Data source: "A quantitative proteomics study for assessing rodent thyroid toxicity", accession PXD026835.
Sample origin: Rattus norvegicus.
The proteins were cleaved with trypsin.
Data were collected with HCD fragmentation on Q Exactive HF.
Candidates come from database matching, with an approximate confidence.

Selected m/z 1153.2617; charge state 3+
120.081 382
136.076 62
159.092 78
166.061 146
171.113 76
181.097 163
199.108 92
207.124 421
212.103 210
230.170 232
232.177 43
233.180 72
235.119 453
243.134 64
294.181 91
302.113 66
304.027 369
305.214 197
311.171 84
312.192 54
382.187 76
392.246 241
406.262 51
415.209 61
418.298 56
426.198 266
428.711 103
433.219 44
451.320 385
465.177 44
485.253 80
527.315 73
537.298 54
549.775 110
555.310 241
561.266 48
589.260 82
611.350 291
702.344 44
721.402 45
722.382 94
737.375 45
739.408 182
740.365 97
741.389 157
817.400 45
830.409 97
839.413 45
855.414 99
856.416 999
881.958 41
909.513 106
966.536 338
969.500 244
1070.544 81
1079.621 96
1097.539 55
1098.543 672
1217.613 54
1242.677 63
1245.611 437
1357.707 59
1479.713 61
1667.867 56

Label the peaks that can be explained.
y1+ +K(tmtpro) 451.320 | y2+ +C(cam) 611.350 | y3+ +Q 739.408 | y5+ +GL 909.513 | y6+ +G 966.536 | y7+ +I 1079.621 | y8+ +Y 1242.677 | y9+ +D 1357.707 | y12+ +PNV 1667.867 | b1+ +(tmtpro)-S 392.246 | b2+ +Y 555.310 | b3+ +W 741.389 | b4+ +D 856.416 | b5+ +L 969.500 | b6+ +E 1098.543 | b7+ +F 1245.611 | b9+ +PH 1479.713 | b9++ 740.365 | b11++ +PT 839.413 | y3-H2O+ 721.402 | y3-NH3+ 722.382 | b2-H2O+ 537.298 | b11-H2O++ 830.409 | a2+ 527.315 | a6+ 1070.544 | a7+ 1217.613 | internal IG 171.113 | internal PT-H2O 181.097 | internal PT 199.108 | internal PH-CO 207.124 | internal PN 212.103 | internal PH 235.119 | internal LE 243.134 | internal PTL-H2O 294.181 | internal WD 302.113 | internal PNV 311.171 | internal PTL 312.192 | internal FPH 382.187 | internal PNVD 426.198 | internal PHPT 433.219 | internal YWD 465.177 | internal PNVDY 589.260 | internal PNVDYI 702.344 | immonium F 120.081 | immonium Y 136.076 | immonium W 159.092 | cleaved tag 305.214

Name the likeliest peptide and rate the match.
(tmtpro)-SYWDLEFPHPTLPNVDYIGGLQC(cam)K(tmtpro) (confidence 99%)